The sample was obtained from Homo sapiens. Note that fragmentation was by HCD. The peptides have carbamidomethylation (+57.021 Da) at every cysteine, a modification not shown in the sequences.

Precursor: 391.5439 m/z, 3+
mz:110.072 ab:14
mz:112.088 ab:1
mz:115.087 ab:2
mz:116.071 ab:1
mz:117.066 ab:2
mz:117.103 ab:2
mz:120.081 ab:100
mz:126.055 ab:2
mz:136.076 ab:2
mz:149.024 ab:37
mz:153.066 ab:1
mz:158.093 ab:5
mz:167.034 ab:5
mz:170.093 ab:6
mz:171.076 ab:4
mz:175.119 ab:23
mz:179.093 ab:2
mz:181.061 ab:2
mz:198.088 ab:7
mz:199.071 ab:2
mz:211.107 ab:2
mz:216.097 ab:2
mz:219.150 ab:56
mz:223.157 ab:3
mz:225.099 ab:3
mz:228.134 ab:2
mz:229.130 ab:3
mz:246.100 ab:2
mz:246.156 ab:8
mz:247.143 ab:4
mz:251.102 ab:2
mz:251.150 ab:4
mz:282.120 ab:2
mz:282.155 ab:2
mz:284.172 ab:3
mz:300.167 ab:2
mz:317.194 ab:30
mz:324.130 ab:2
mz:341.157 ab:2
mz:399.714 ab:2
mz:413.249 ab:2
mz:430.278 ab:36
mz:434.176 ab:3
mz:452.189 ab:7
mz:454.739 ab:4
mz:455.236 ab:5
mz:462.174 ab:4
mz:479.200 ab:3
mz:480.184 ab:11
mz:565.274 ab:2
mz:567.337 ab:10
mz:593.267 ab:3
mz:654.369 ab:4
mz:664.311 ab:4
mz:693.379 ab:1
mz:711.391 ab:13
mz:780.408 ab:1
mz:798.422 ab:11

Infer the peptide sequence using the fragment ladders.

Precursor at m/z 391.5439 and 3+, hence neutral mass 1171.610 Da.

The y-ion series, read from the C-terminus, with a start of 19.018 (water plus a proton):
y1 175.119: +156.101 = R
y2 246.156: +71.037 = A
y3 317.194: +71.038 = A
y4 430.278: +113.084 = L/I
y5 567.337: +137.059 = H
y6 654.369: +87.032 = S
y7 711.391: +57.022 = G
y8 798.422: +87.031 = S
From the end of the y ladder to the whole peptide (MH+): 374.20 = residues left unassigned

What the steps support is [gap 374.20]SGSHLAAR; they leave the rest open. Any L could be I.

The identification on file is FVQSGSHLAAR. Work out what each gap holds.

374.20 = FVQ (calculated 374.195)
Total: 1171.610 Da calculated, 1171.610 Da from the precursor.

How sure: 99%
Peaks accounted for:
- immonium H, 110.072
- immonium R-NH3, 112.088
- immonium F, 120.081
- y1-NH3, 158.093
- y1, 175.119
- int. QS-H2O, 198.088
- int. QS, 216.097
- a2, 219.150
- int. HL-CO, 223.157
- int. SH, 225.099
- int. VQ, 228.134
- y2, 246.156
- b2, 247.143
- int. HL, 251.150
- int. GSH, 282.120
- y5^2, 284.172
- y3-NH3, 300.167
- y3, 317.194
- y8^2, 399.714
- y4-NH3, 413.249
- y4, 430.278
- y9-H2O^2, 454.739
- b9-H2O^2, 455.236
- y5, 567.337
- y6, 654.369
- y7-H2O, 693.379
- y7, 711.391
- y8-H2O, 780.408
- y8, 798.422